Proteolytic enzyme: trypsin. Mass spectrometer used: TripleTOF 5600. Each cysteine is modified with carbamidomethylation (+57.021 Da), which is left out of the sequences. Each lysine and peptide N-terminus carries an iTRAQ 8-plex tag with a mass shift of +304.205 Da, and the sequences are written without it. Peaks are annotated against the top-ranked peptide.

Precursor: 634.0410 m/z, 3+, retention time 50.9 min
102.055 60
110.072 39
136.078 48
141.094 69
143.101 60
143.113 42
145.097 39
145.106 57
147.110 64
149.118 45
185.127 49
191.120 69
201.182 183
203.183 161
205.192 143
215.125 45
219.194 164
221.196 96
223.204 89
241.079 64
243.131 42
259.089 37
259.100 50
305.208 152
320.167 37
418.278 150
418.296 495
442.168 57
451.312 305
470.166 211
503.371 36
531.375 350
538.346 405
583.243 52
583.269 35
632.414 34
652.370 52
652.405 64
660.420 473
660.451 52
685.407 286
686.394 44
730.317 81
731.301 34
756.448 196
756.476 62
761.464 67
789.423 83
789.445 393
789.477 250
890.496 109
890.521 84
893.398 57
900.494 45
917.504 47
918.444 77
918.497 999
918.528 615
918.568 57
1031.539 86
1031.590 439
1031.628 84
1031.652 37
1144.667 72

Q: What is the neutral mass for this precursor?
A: 1899.101 Da, which is the difference m/z − 1.00728 multiplied by 3.

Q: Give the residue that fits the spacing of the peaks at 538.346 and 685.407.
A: Spacing 147.061 -> phenylalanine (F), residue mass 147.068.

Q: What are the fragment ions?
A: 102.06 = imm(E); 185.13 = int(IA); 241.08 = int(EE-18); 243.13 = int(LE); 259.09 = int(EE); 305.21 = intact tag; 418.30 = b1; 451.31 = y1; 531.38 = b2; 538.35 = y2; 632.41 = a3; 660.42 = b3; 685.41 = y3; 756.45 = y4; 761.46 = a4; 789.48 = b4; 900.49 = b5-18; 918.50 = b5; 1031.59 = b6; 1144.67 = b7

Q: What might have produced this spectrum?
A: LLEEEIIAFSK (high)

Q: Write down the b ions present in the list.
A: b1, b2, b3, b4, b5, b6 and b7.

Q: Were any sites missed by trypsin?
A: No missed cleavages.

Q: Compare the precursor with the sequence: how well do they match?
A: -8.8 ppm, based on a calculated m/z of 634.0466.

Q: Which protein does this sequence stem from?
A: Septin-type G domain-containing protein (SEPTIN10, A0ABI7VX35), residues 412 to 422.